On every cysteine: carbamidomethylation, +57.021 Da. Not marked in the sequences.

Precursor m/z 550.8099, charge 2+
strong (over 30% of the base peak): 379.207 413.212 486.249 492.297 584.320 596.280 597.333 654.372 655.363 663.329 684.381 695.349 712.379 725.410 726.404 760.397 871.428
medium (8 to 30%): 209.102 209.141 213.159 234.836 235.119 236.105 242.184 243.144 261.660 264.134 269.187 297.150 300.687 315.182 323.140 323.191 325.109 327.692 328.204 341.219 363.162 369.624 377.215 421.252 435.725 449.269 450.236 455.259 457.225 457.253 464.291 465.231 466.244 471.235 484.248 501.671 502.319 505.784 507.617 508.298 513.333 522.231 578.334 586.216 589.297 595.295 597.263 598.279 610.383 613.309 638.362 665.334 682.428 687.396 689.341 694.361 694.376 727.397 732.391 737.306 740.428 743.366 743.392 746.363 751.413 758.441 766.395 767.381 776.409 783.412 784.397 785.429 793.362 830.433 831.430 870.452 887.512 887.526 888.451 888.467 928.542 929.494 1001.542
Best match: VIQYLAHVAS
P(correct): 0.90
Formula: C51H81N13O14; Mass error: +2.4 ppm; Intensity explained: 14%; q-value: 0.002
Identified fragments: 213.159 [b2], 341.219 [b3], 413.212 [y4], 435.725 [y8-H2O++], 466.244 [y5-H2O], 484.248 [y5], 597.333 [y6], 760.397 [y7], 870.452 [y8-H2O], 871.428 [y8-NH3], 888.451 [y8], 1001.542 [y9]

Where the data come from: The origin of the sample is Homo sapiens. Recorded for this sample: strain: FreeStyle 293-F; material: cells; treatment: vehicle (DMSO); time: 10 min. The proteins had been digested by trypsin.